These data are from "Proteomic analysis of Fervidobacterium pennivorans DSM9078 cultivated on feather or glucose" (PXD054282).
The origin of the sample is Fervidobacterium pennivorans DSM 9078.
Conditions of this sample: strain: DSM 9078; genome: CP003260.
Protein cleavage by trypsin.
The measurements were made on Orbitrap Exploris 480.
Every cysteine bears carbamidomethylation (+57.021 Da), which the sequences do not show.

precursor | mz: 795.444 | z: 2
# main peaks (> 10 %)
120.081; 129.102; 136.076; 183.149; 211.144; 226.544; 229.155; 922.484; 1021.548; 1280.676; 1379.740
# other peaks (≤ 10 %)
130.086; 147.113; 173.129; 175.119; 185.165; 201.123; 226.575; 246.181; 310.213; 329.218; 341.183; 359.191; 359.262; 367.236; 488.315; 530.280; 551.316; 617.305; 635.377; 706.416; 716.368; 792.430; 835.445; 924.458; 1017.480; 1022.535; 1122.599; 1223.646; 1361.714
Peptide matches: {"PIVGTTVSEAFEIVK": "secure"}
PTMs: none
Molecular formula: C73H120N16O23
Backbone bonds with an ion: 13 of 14
Measured neutral mass: 1588.873 Da
Peptide ends: one end was not made by the enzyme
Stretches of unproven order: P1-I2
Fragment assignments: {"a2": 183.149, "b2": 211.144, "y12": 1280.676, "y13": 1379.740, "y8": 922.484, "imm. F": 120.081, "y2-NH3": 229.155, "y9": 1021.548, "y1-H2O": 129.102, "y10": 1122.599, "y2": 246.181, "y1": 147.113, "b3": 310.213, "y5": 635.377, "y6": 706.416, "int TV": 201.123, "y7": 835.445, "y4": 488.315, "y11": 1223.646, "y3": 359.262, "b4": 367.236, "int VGTT": 359.191, "int TV-CO": 173.129, "y1-NH3": 130.086, "y13-H2O": 1361.714, "b6-H2O": 551.316}